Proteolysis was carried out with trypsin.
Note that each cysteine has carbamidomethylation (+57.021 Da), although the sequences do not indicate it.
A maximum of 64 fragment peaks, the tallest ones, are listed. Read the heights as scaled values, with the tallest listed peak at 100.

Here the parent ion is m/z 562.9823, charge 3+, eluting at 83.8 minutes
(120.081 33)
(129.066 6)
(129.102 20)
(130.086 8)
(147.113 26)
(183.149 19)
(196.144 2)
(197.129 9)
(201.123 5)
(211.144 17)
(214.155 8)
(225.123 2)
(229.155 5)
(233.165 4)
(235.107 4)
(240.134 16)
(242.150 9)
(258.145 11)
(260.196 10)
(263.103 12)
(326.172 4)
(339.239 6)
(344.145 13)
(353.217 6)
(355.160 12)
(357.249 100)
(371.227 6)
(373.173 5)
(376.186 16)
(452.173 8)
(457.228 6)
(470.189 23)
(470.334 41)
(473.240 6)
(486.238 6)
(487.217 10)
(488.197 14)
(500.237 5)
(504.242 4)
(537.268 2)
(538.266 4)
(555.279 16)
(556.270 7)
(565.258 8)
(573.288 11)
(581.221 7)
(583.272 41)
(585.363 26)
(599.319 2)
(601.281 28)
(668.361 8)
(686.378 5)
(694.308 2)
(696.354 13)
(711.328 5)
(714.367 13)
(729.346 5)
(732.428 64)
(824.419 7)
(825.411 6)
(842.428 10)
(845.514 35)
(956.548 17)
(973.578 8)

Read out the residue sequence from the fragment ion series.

The precursor at m/z 562.9823, charge 3+, has a neutral mass of 1685.925 Da.

Reading from the C-terminal end, the y series starts at water plus a proton (19.018):
y1 147.113: +128.095 = K
y2 260.196: +113.083 = L/I
y3 357.249: +97.053 = P
y4 470.334: +113.085 = L/I
y5 585.363: +115.029 = D
y6 732.428: +147.065 = F
y7 845.514: +113.086 = L/I
y8 973.578: +128.064 = Q
The gap from the last y ion to the whole peptide (MH+) is 713.35, which corresponds to residues not identified by this step

b ladder (N-terminus first), start = proton (1.007):
b2 258.145: +257.138 = possibly E + K, or R + T
b3 373.173: +115.028 = D
b4 488.197: +115.024 = D
b5 601.281: +113.084 = L/I
b6 714.367: +113.086 = L/I
b7 842.428: +128.061 = Q

From these steps alone: <257.138>DDLLQLFDLPLK. Mass does not tell L from I, so L stands for either.

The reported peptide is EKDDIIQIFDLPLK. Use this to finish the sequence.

EK accounts for the 257.138 gap (calc. 257.138).
Calculated mass 1685.924 Da; observed 1685.925 Da.

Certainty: 0.99
Annotation: 120.08: imm(F); 129.10: y1-H2O; 130.09: y1-NH3; 147.11: y1; 183.15: internal LP-CO; 211.14: internal LP; 214.16: internal IQ-CO; 235.11: internal FD-CO; 240.13: b2-H2O; 242.15: internal IQ; 258.15: b2; 260.20: y2; 263.10: internal FD; 326.17: internal DLP; 339.24: y3-H2O; 344.15: internal DDI; 355.16: b3-H2O; 357.25: y3; 373.17: b3; 376.19: internal IFD; 457.23: internal DDII; 470.19: b4-H2O; 470.33: y4; 473.24: internal FDLP; 488.20: b4; 504.24: internal QIFD; 573.29: a5; 583.27: b5-H2O; 585.36: y5; 601.28: b5; 686.38: a6; 696.35: b6-H2O; 714.37: b6; 732.43: y6; 824.42: b7-H2O; 825.41: b7-NH3; 842.43: b7; 845.51: y7; 956.55: y8-NH3; 973.58: y8